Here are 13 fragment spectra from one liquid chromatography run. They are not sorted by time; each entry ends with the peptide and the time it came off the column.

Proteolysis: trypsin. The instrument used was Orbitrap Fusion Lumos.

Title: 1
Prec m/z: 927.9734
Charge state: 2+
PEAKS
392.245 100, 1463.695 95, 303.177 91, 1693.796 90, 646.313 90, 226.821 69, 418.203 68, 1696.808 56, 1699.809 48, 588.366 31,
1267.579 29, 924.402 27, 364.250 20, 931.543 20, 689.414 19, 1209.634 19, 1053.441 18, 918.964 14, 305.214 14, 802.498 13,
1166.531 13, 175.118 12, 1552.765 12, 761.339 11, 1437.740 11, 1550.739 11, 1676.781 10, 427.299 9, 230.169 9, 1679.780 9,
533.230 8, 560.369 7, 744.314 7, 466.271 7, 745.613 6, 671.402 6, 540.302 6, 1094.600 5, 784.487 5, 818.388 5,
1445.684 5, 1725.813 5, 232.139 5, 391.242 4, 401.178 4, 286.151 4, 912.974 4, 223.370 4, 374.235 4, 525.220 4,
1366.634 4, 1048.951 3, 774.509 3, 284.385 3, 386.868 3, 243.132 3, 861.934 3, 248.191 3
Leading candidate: [TMTpro]-SPVTLEYDLDDAGR
P(correct): 99%
Matched peaks:
175.118 y(1)
232.139 y(2)
243.132 int. LE
286.151 y(3)-NH3
303.177 y(3)
305.214 tag ion
364.250 a(1)
392.245 b(1)
401.178 y(4)-NH3
418.203 y(4)
533.230 y(5)
540.302 int. PVTLE
560.369 a(3)
588.366 b(3)
646.313 y(6)
671.402 b(4)-H2O
689.414 b(4)
744.314 y(7)-NH3
761.339 y(7)
784.487 b(5)-H2O
802.498 b(5)
918.964 precursor-H2O^2
924.402 y(8)
931.543 b(6)
1053.441 y(9)
1094.600 b(7)
1166.531 y(10)
1209.634 b(8)
1267.579 y(11)
1366.634 y(12)
1437.740 b(10)
1445.684 y(13)-H2O
1463.695 y(13)
1552.765 b(11)
Retention time: 69.9 min

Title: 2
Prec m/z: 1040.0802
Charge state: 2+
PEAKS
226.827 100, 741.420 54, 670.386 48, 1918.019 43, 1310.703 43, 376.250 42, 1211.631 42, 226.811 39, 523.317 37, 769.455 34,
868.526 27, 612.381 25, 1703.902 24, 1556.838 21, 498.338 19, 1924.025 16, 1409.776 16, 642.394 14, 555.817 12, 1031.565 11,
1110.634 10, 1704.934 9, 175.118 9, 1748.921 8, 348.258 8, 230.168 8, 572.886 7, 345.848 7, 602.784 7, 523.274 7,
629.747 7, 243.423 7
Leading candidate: [TMTpro]-AFFVVGNALDENPLIR
P(correct): 99%
Matched peaks:
175.118 y(1)
348.258 a(1)
376.250 b(1)
498.338 y(4)
523.317 b(2)
612.381 y(5)
642.394 a(3)
670.386 b(3)
741.420 y(6)
769.455 b(4)
868.526 b(5)
1031.565 precursor-NH3^2
1110.634 b(8)
1211.631 y(11)
1310.703 y(12)
1409.776 y(13)
1556.838 y(14)
1703.902 y(15)
Retention time: 90.8 min

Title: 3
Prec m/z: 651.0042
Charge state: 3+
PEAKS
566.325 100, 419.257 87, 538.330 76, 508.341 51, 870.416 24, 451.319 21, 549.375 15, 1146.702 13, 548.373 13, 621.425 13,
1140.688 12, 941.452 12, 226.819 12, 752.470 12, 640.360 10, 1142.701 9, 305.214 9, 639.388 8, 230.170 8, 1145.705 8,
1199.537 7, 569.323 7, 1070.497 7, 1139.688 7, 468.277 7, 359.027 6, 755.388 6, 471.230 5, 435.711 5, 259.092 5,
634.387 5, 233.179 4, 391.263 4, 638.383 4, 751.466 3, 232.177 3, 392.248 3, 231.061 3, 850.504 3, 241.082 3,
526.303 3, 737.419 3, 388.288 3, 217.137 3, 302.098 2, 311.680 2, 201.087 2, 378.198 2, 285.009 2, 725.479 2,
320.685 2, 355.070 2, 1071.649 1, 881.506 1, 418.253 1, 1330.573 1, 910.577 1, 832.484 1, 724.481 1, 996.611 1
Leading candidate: [TMTpro]-YTADDAEEMIGK[TMTpro]
P(correct): 99%
Matched peaks:
302.098 int. ADD
305.214 tag ion
451.319 y(1)
468.277 b(1)
508.341 y(2)
569.323 b(2)
621.425 y(3)
640.360 b(3)
752.470 y(4)
755.388 b(4)
870.416 b(5)
881.506 y(5)
941.452 b(6)
1070.497 b(7)
1199.537 b(8)
1330.573 b(9)
Retention time: 66.5 min

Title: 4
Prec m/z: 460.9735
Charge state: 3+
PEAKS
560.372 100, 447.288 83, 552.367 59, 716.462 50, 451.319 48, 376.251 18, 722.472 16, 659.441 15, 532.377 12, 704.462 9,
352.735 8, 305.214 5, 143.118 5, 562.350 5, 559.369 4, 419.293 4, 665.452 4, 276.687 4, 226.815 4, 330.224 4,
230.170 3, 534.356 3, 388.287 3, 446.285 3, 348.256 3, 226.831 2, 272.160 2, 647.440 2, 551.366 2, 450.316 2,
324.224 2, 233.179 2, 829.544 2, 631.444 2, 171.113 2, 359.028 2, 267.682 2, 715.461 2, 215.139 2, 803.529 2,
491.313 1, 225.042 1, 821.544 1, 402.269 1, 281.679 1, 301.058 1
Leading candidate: [TMTpro]-AAIVGLTK[TMTpro]
P(correct): 99%
Matched peaks:
143.118 int. GL-CO
171.113 int. GL
215.139 int. LT
267.682 y(2)-H2O^2
272.160 int. GLT
276.687 y(2)^2
305.214 tag ion
324.224 y(3)-H2O^2
348.256 a(1)
352.735 y(4)-H2O^2
376.251 b(1)
402.269 y(5)-H2O^2
419.293 a(2)
447.288 b(2)
451.319 y(1)
532.377 a(3)
534.356 y(2)-H2O
552.367 y(2)
560.372 b(3)
631.444 a(4)
647.440 y(3)-H2O
659.441 b(4)
665.452 y(3)
704.462 y(4)-H2O
716.462 b(5)
722.472 y(4)
803.529 y(5)-H2O
821.544 y(5)
829.544 b(6)
Retention time: 66.7 min

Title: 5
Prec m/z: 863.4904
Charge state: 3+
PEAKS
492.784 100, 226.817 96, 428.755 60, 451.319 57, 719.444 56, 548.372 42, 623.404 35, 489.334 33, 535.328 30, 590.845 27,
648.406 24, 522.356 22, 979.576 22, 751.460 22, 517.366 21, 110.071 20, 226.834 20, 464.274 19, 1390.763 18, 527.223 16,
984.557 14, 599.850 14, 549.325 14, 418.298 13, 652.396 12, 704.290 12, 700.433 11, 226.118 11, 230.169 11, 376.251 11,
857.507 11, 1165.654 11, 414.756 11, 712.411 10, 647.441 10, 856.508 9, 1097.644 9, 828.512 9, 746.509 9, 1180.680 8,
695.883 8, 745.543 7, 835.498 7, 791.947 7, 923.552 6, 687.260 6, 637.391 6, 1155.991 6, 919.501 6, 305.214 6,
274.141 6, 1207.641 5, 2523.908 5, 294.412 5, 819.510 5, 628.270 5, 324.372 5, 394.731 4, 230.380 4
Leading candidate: [TMTpro]-LVMAHAGITPQWDLQTAK[TMTpro]
P(correct): 99%
Matched peaks:
110.071 H immonium
226.118 int. PQ
305.214 tag ion
418.298 b(1)
428.755 b(5)^2
451.319 y(1)
464.274 b(6)^2
492.784 b(7)^2
517.366 b(2)
522.356 y(2)
527.223 int. PQWD
549.325 b(8)^2
590.845 b(9)-H2O^2
599.850 b(9)^2
623.404 y(3)
648.406 b(3)
695.883 y(9)^2
712.411 b(11)^2
719.444 b(4)
751.460 y(4)
828.512 a(5)
856.508 b(5)
919.501 b(14)^2
979.576 y(6)
984.557 b(7)
1097.644 b(8)
1165.654 y(7)
1180.680 b(9)-H2O
1390.763 y(9)
Retention time: 78.3 min

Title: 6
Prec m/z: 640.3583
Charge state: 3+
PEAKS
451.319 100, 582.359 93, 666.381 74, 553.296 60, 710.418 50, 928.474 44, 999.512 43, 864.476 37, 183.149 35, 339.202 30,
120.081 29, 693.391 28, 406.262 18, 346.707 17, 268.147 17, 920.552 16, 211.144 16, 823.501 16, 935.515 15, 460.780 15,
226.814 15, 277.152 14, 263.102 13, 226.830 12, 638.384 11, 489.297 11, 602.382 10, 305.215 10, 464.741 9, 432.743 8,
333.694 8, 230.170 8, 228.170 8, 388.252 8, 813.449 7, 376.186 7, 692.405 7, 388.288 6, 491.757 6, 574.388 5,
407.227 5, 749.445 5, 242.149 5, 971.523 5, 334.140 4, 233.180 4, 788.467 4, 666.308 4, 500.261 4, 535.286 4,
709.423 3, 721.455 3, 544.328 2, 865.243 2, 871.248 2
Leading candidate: [TMTpro]-TM[Oxidation]LFDAPLQMK[TMTpro]
P(correct): 99%
Matched peaks:
120.081 F immonium
183.149 int. PL-CO
211.144 int. PL
242.149 int. LQ
263.102 int. FD
305.215 tag ion
334.140 int. FDA
339.202 int. PLQ
376.186 int. LFD
406.262 b(1)
451.319 y(1)
460.780 y(5)^2
489.297 b(2)-CH4SO
535.286 b(2)-H2O
553.296 b(2)
582.359 y(2)
602.382 b(3)-CH4SO
638.384 a(3)
666.381 b(3)
692.405 y(3)-H2O
693.391 y(3)-NH3
710.418 y(3)
749.445 b(4)-CH4SO
813.449 b(4)
823.501 y(4)
864.476 b(5)-CH4SO
920.552 y(5)
928.474 b(5)
935.515 b(6)-CH4SO
971.523 a(6)
999.512 b(6)
Retention time: 81.4 min

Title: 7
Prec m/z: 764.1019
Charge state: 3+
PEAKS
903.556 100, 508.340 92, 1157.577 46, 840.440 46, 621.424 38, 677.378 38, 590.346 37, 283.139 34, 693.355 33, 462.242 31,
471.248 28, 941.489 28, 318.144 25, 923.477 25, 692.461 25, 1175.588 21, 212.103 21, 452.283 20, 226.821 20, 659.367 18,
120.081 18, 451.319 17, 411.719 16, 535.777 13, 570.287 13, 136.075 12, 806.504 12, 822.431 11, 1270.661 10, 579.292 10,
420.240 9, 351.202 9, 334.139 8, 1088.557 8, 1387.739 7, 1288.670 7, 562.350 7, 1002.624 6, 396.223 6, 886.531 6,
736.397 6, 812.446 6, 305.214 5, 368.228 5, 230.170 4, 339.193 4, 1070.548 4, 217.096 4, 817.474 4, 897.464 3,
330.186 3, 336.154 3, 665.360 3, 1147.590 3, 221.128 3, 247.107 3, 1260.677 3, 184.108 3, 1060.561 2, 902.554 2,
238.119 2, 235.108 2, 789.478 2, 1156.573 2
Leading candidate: [TMTpro]-DGISYTFSIVPNALGK[TMTpro]
P(correct): 99%
Matched peaks:
120.081 F immonium
136.075 Y immonium
184.108 int. PN-CO
212.103 int. PN
217.096 int. FS-H2O
235.108 int. FS
283.139 int. PNA
305.214 tag ion
318.144 int. TFS-H2O
336.154 int. TFS
396.223 int. PNAL
420.240 b(1)
451.319 y(1)
452.283 y(6)^2
508.340 y(2)
562.350 a(3)
590.346 b(3)
621.424 y(3)
659.367 b(4)-H2O
677.378 b(4)
692.461 y(4)
789.478 y(5)-NH3
806.504 y(5)
812.446 a(5)
822.431 b(5)-H2O
840.440 b(5)
886.531 y(6)-NH3
903.556 y(6)
923.477 b(6)-H2O
941.489 b(6)
1002.624 y(7)
1060.561 a(7)
1070.548 b(7)-H2O
1088.557 b(7)
1147.590 a(8)
1157.577 b(8)-H2O
1175.588 b(8)
1260.677 a(9)
1270.661 b(9)-H2O
1288.670 b(9)
1387.739 b(10)
Retention time: 87.0 min

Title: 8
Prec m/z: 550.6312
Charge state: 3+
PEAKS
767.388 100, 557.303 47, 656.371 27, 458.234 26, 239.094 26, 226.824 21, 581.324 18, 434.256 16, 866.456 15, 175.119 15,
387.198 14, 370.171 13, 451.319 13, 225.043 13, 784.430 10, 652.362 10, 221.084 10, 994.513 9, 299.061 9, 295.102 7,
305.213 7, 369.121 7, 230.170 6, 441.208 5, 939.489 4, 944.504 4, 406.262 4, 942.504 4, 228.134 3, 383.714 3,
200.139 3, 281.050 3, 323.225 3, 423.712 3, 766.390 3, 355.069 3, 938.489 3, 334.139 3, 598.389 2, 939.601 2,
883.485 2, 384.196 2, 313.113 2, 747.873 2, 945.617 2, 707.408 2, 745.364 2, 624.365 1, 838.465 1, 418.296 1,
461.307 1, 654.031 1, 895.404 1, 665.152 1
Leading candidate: [TMTpro]-EFADVQVVAPDR
P(correct): 99%
Matched peaks:
175.119 y(1)
200.139 int. VQ-CO
228.134 int. VQ
305.213 tag ion
334.139 int. FAD
370.171 y(3)-NH3
383.714 y(7)-H2O^2
387.198 y(3)
406.262 a(1)
434.256 b(1)
441.208 y(4)-NH3
458.234 y(4)
557.303 y(5)
581.324 b(2)
624.365 a(3)
652.362 b(3)
656.371 y(6)
767.388 b(4)
784.430 y(7)
838.465 a(5)
866.456 b(5)
994.513 b(6)
Retention time: 64.2 min

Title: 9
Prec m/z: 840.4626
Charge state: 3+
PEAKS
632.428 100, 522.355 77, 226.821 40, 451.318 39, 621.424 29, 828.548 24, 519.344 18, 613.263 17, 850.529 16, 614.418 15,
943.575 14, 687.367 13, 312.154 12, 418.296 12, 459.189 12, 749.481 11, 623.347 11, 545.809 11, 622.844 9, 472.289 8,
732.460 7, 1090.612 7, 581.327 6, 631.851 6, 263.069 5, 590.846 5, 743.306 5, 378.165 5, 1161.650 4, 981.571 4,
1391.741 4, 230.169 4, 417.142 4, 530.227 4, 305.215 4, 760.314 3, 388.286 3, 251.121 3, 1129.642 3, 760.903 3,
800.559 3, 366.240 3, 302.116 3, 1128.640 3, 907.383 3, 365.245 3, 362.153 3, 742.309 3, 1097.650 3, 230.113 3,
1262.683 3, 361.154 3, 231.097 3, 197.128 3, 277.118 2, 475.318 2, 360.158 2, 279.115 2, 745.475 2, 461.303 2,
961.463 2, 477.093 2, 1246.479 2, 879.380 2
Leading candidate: [TMTpro]-LTIPVDM[Oxidation]ATEFMTQVAK[TMTpro]
P(correct): 99%
Matched peaks:
197.128 int. PV
230.113 int. TQ
231.097 int. TE
251.121 int. FM-CO
263.069 int. DM[Oxidation]
277.118 int. EF
279.115 int. FM
305.215 tag ion
312.154 int. PVD
361.154 int. MTQ
378.165 int. TEF
418.296 b(1)
451.318 y(1)
459.189 int. PVDM[Oxidation]
519.344 b(2)
522.355 y(2)
530.227 int. PVDM[Oxidation]A
614.418 b(3)-H2O
621.424 y(3)
632.428 b(3)
732.460 y(4)-NH3
749.481 y(4)
800.559 a(5)
828.548 b(5)
850.529 y(5)
943.575 b(6)
981.571 y(6)
1090.612 b(7)
1097.650 b(8)-CH4SO
1128.640 y(7)
1129.642 y(7) M+1
1161.650 b(8)
1262.683 b(9)
1391.741 b(10)
Retention time: 89.2 min

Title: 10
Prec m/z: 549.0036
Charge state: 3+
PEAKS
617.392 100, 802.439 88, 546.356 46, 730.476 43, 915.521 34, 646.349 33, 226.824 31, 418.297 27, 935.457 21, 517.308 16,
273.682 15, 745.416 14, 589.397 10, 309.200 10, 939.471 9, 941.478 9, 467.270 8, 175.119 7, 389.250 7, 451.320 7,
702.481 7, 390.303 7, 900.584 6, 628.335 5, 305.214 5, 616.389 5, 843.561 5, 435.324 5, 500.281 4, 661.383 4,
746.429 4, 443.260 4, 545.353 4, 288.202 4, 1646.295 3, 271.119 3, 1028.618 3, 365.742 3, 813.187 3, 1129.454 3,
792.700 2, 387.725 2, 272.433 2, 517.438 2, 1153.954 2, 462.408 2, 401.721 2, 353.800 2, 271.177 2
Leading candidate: [TMTpro]-LQALLGVEQTIR
P(correct): 99%
Matched peaks:
175.119 y(1)
271.177 y(2)-NH3
288.202 y(2)
305.214 tag ion
389.250 y(3)
390.303 a(1)
401.721 y(7)^2
418.297 b(1)
500.281 y(4)-NH3
517.308 y(4)
546.356 b(2)
589.397 a(3)
617.392 b(3)
628.335 y(5)-H2O
646.349 y(5)
702.481 a(4)
730.476 b(4)
745.416 y(6)
802.439 y(7)
843.561 b(5)
900.584 b(6)
915.521 y(8)
Retention time: 86.3 min

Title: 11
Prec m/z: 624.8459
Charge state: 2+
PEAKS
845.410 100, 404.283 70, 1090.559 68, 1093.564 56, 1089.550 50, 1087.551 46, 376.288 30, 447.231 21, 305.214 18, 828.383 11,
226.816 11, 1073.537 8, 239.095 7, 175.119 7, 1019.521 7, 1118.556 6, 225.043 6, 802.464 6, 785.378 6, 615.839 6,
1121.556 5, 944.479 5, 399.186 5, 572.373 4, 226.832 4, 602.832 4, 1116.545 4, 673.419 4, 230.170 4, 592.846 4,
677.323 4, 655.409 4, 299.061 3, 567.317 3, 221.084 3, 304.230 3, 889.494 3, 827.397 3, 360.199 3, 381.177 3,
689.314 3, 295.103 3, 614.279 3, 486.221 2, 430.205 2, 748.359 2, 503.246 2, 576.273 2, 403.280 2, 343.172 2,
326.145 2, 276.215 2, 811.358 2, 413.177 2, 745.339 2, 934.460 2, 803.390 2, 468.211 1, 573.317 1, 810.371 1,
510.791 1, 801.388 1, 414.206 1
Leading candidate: [TMTpro]-VPATESQGR
P(correct): 99%
Matched peaks:
175.119 y(1)
305.214 tag ion
343.172 y(3)-NH3
360.199 y(3)
376.288 a(1)
399.186 int. PATE
404.283 b(1)
414.206 y(8)-H2O^2
430.205 y(4)-NH3
447.231 y(4)
486.221 int. PATES
572.373 b(3)
576.273 y(5)
614.279 int. PATESQ
615.839 precursor-H2O^2
655.409 b(4)-H2O
673.419 b(4)
677.323 y(6)
748.359 y(7)
802.464 b(5)
827.397 y(8)-H2O
828.383 y(8)-NH3
845.410 y(8)
889.494 b(6)
Retention time: 33.0 min

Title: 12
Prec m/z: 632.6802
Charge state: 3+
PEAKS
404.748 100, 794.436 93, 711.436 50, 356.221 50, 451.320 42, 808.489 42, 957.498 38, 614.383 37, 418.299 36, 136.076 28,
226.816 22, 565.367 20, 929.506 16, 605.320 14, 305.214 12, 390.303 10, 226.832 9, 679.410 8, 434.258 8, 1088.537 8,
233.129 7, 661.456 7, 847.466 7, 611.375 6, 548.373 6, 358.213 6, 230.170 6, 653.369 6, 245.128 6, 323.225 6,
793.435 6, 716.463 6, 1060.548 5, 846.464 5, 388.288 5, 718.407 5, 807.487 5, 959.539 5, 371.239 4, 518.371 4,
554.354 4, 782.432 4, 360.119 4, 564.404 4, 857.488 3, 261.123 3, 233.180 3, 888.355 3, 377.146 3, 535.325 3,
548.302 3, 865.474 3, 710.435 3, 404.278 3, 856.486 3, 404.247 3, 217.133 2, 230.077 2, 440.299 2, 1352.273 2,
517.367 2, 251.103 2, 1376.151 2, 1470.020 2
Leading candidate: [TMTpro]-LFNDYMPPYK[TMTpro]
P(correct): 99%
Matched peaks:
136.076 Y immonium
230.077 int. ND
233.129 int. PY-CO
261.123 int. PY
305.214 tag ion
356.221 y(3)^2
377.146 int. FND
390.303 a(1)
404.748 y(4)^2
418.299 b(1)
451.320 y(1)
565.367 b(2)
614.383 y(2)
679.410 b(3)
711.436 y(3)
794.436 b(4)
808.489 y(4)
929.506 a(5)
957.498 b(5)
1060.548 a(6)
1088.537 b(6)
Likely co-fragmented peptide: [TMTpro]-ENGLQIPFIIHTGYGQK[TMTpro], charge 4, m/z 631.61; its peaks: b(2) 548.302, b(3) 605.320, b(4) 718.407, b(5) 846.464, y(5) 856.486
Retention time: 83.0 min

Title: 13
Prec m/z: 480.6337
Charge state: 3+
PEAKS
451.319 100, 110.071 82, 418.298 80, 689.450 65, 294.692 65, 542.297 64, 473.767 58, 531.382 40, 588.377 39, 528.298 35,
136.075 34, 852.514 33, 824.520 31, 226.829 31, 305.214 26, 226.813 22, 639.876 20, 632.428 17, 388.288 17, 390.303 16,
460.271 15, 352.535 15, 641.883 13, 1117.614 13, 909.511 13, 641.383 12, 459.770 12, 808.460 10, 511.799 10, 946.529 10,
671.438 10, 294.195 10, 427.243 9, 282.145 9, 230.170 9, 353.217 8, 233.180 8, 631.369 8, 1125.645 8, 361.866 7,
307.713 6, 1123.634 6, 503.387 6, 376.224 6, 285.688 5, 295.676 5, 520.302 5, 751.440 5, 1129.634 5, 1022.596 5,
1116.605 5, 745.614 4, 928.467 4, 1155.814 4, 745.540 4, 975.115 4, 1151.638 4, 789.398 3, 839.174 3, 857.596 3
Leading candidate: [TMTpro]-LITGYHK[TMTpro]
P(correct): 99%
Matched peaks:
110.071 H immonium
136.075 Y immonium
294.692 y(2)^2
305.214 tag ion
376.224 y(3)^2
390.303 a(1)
418.298 b(1)
451.319 y(1)
503.387 a(2)
511.799 y(6)^2
531.382 b(2)
588.377 y(2)
632.428 b(3)
671.438 b(4)-H2O
689.450 b(4)
751.440 y(3)
808.460 y(4)
824.520 a(5)
852.514 b(5)
909.511 y(5)
1022.596 y(6)
Retention time: 55.3 min